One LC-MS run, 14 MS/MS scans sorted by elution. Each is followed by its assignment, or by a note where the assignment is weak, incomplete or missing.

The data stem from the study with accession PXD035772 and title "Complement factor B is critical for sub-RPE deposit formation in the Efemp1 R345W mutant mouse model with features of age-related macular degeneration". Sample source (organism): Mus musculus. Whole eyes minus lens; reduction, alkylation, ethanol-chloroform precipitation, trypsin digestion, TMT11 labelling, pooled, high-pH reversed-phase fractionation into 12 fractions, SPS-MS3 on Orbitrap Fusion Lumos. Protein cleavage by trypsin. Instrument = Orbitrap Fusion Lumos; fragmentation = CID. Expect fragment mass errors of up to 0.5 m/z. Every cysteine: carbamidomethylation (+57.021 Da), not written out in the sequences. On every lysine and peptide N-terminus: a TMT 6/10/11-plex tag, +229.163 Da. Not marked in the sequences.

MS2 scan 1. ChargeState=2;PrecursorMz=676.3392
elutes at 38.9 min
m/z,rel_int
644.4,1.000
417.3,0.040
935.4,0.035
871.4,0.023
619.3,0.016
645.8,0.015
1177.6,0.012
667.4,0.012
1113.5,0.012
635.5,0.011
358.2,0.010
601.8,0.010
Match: M(+15.99)VQESDLER, fairly confident
Theoretical neutral mass: 1350.6652 Da
Assignments:
  417.3 y3
  935.4 b6
  1177.6 b8

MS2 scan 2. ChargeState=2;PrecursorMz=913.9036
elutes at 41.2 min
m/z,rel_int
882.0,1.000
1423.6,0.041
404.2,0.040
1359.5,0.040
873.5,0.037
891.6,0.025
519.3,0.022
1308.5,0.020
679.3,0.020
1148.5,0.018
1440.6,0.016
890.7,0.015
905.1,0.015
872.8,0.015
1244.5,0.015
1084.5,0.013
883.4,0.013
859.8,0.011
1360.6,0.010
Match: CECPNGM(+15.99)TLDATGR, fairly confident
Theoretical neutral mass: 1825.7960 Da
Assignments:
  1423.6 b10
  404.2 y4
  873.5 b5-17
  679.3 b3

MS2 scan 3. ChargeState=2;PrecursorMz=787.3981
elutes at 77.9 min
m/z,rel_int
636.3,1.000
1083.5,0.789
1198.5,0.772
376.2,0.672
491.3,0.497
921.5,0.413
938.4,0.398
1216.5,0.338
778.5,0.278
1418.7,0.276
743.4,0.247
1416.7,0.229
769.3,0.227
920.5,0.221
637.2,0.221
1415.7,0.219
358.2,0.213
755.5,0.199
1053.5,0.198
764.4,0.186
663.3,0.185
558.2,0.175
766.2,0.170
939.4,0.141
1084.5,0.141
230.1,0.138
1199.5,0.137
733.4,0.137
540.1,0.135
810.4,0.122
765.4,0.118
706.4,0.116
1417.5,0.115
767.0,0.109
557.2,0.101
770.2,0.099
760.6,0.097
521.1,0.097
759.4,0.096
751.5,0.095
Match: QYDQFGDDK, confident
Theoretical neutral mass: 1572.7826 Da
Assignments:
  636.3 b3
  1083.5 b7
  1198.5 b8
  376.2 y1
  491.3 y2
  938.4 y6
  1216.5 y8
  778.5 parent-18^2
  920.5 y6-18
  637.2 b3 isotope
  358.2 b1
  1053.5 y7
  764.4 b4
  663.3 y4
  939.4 y6 isotope
  1084.5 b7 isotope
  810.4 y5
  765.4 b4 isotope
  521.1 b2

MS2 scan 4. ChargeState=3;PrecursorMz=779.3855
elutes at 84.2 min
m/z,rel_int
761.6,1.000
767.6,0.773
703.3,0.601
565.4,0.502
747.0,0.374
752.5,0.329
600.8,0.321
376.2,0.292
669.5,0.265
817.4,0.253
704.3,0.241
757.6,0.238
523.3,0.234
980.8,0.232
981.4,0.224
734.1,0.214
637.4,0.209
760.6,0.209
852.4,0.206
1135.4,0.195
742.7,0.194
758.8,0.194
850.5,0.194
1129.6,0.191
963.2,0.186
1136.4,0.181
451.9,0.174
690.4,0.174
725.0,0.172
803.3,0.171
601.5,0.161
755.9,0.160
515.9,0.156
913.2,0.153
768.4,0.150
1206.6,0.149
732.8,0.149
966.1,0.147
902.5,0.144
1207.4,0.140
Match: LGTSSDSGSTNTM(+15.99)NTNFK, tentative
Assignments:
  376.2 y1
  669.5 b12^2
  523.3 y2
  980.8 b17^2
  637.4 y3
  852.4 y5
  742.7 b13^2
  850.5 b15^2

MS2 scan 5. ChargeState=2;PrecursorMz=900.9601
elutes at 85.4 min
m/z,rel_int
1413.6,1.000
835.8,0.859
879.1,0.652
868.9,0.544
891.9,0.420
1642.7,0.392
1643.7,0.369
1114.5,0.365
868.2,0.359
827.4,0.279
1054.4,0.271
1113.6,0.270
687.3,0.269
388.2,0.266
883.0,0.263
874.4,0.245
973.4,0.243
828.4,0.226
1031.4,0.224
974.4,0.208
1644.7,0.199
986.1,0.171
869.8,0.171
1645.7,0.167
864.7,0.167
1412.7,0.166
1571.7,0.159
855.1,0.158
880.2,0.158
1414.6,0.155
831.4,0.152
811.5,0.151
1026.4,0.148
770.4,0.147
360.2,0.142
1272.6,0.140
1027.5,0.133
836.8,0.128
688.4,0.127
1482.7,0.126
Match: GTQASPM(+15.99)QPALDPSR, tentative
Assignments:
  1413.6 y13
  891.9 parent-18^2
  388.2 b2
  1414.6 y13 isotope
  360.2 a2

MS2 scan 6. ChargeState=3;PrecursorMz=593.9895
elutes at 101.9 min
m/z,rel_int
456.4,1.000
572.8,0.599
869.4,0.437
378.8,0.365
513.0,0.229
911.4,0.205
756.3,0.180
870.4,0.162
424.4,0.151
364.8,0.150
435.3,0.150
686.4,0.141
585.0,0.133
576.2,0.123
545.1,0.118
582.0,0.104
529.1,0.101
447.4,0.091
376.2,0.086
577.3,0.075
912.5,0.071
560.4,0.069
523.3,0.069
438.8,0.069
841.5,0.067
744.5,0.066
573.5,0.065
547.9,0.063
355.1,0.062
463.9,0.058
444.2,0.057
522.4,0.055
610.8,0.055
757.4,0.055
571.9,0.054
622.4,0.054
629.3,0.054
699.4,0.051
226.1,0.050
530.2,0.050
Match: EYPHLPQYM(+15.99)K, fairly confident
Theoretical neutral mass: 1778.9431 Da
Assignments:
  456.4 y5^2
  869.4 b5
  378.8 b4^2
  513.0 y6^2
  911.4 y5
  756.3 b4
  870.4 b5 isotope
  435.3 b5^2
  686.4 y3
  376.2 y1
  912.5 y5 isotope
  523.3 y2
  547.9 b7^2
  522.4 b2
  757.4 b4 isotope
  629.3 b8^2

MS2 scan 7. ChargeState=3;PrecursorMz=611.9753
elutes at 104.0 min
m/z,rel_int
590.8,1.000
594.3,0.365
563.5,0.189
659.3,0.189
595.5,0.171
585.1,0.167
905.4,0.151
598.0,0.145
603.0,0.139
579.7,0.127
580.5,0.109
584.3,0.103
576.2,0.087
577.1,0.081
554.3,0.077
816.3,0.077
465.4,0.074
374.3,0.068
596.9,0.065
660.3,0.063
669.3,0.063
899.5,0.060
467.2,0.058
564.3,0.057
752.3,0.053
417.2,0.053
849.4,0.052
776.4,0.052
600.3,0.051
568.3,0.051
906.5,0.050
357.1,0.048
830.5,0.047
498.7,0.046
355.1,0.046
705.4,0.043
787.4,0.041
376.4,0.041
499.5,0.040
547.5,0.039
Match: FQLSAEIM(+15.99)DHQNR, confident
Theoretical neutral mass: 1832.9042 Da
Assignments:
  905.4 b6
  554.3 y4
  816.3 y6
  465.4 y7^2
  669.3 y5
  417.2 y3
  776.4 b5
  906.5 b6 isotope
  830.5 b12^2
  705.4 b4

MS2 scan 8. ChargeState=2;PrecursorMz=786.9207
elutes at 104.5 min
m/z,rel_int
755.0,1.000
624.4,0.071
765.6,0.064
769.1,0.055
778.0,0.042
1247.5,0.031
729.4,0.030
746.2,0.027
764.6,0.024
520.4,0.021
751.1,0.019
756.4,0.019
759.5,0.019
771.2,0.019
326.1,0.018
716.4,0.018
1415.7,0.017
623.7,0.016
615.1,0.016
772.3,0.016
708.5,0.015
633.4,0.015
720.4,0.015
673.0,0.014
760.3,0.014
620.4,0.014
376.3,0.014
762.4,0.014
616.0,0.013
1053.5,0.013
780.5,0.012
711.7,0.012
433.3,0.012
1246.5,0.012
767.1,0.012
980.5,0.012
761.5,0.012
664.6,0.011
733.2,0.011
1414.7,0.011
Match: ESM(+15.99)AEFLSGK, fairly confident
Theoretical neutral mass: 1571.8271 Da
Assignments:
  778.0 parent-18^2
  520.4 y3

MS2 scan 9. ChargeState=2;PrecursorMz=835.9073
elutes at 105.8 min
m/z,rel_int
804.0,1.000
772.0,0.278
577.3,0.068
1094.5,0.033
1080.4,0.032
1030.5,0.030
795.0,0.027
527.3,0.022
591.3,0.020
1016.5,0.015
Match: M(+15.99)VDM(+15.99)LQDSFPAR, tentative
Assignments:
  577.3 y5
  1094.5 b7
  1080.4 y9
  591.3 b3

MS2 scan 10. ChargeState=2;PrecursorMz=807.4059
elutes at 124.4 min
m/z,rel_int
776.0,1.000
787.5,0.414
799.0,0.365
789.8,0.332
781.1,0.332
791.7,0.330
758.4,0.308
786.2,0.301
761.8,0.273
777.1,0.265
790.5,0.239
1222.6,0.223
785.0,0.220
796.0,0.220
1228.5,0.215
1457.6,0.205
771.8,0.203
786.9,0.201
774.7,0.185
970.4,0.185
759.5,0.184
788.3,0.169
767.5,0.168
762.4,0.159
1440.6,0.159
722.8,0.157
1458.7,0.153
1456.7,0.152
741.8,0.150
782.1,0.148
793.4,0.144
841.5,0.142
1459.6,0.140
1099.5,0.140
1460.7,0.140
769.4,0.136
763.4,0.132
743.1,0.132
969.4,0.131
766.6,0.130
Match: YSCSLEEEIVR, tentative
Assignments:
  969.4 b6

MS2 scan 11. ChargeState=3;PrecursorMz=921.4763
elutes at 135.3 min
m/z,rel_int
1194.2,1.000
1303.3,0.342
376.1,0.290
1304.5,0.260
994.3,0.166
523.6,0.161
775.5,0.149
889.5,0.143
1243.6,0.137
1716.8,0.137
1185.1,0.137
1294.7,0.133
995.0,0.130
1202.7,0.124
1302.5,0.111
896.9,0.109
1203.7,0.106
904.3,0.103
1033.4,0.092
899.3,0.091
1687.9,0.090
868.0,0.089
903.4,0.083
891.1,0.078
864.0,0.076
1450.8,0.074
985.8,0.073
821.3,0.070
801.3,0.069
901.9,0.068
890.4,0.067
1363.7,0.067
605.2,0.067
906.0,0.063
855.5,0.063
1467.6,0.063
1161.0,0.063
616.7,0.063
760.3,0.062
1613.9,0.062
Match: EQNSLSLLEASEADRDAVNDK, fairly confident
Theoretical neutral mass: 2761.4136 Da
Assignments:
  1194.2 b20^2
  376.1 y1
  994.3 b16^2
  523.6 y7^2
  775.5 y5
  1243.6 b9
  1716.8 b14
  1185.1 b20-18^2
  1202.7 y20^2
  605.2 y3
  616.7 y9^2
  760.3 y12^2

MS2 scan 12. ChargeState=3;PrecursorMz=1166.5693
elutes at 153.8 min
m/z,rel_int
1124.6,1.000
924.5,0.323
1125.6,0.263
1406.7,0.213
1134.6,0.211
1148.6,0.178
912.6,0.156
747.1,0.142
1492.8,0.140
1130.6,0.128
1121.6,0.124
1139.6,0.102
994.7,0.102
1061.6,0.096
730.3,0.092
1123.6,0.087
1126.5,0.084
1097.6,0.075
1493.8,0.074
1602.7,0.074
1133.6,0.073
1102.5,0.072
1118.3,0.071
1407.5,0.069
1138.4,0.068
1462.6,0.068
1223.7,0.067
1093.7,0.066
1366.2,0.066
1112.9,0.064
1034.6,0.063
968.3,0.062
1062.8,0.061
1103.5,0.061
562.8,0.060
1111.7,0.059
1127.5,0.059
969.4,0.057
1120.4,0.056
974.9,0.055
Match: CGPGEPAYTDEPVNMSAPATVPDPPENVK, fairly confident
Theoretical neutral mass: 3496.6896 Da
Assignments:
  1124.6 y8
  924.5 b15^2
  1125.6 y8 isotope
  1406.7 b11
  1134.6 a9
  912.6 y6
  747.1 y12^2
  1492.8 y12
  994.7 b17-18^2
  1061.6 b8
  730.3 b5
  1493.8 y12 isotope
  1602.7 b13
  1407.5 b11 isotope
  1223.7 y9
  562.8 y8^2

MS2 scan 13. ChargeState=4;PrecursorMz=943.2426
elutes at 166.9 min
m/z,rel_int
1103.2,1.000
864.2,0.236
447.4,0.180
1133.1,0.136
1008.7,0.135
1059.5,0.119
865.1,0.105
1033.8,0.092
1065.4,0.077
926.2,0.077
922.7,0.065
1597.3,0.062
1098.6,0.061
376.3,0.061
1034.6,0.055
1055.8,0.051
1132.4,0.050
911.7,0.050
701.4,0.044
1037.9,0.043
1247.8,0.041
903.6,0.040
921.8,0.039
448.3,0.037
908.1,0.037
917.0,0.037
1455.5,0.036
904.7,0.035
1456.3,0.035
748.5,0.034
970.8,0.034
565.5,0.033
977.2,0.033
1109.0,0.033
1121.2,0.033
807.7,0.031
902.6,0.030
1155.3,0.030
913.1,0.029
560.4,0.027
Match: TGAAGDSLARPEEELPEIENGQGSAAEISTIAK, fairly confident
Theoretical neutral mass: 3768.9423 Da
Assignments:
  864.2 b15^2
  447.4 y2
  1033.8 b18^2
  376.3 y1
  1247.8 b22^2
  903.6 b16-18^2
  448.3 y2 isotope
  1455.5 b27^2
  748.5 y5
  565.5 b10^2
  977.2 b17^2
  807.7 b14^2
  902.6 b8
  1155.3 b20^2
  560.4 y3

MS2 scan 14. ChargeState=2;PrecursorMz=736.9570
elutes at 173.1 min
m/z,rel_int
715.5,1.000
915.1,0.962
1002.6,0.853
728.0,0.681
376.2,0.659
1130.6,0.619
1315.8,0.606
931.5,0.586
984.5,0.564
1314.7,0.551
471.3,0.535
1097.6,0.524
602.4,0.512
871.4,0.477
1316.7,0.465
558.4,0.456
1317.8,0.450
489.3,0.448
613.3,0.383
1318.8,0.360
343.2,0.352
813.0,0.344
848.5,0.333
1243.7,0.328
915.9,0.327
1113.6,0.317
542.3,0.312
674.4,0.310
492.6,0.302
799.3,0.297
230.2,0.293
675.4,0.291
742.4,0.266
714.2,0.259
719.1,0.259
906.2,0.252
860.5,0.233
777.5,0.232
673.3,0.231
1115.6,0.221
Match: LQAAEELLK, confident
Theoretical neutral mass: 1471.9016 Da
Assignments:
  1002.6 y7
  728.0 parent-18^2
  376.2 y1
  1130.6 y8
  931.5 y6
  984.5 b7
  471.3 b2
  1097.6 b8
  602.4 y3
  871.4 b6
  489.3 y2
  613.3 b4
  343.2 b1
  542.3 b3
  742.4 b5
  860.5 y5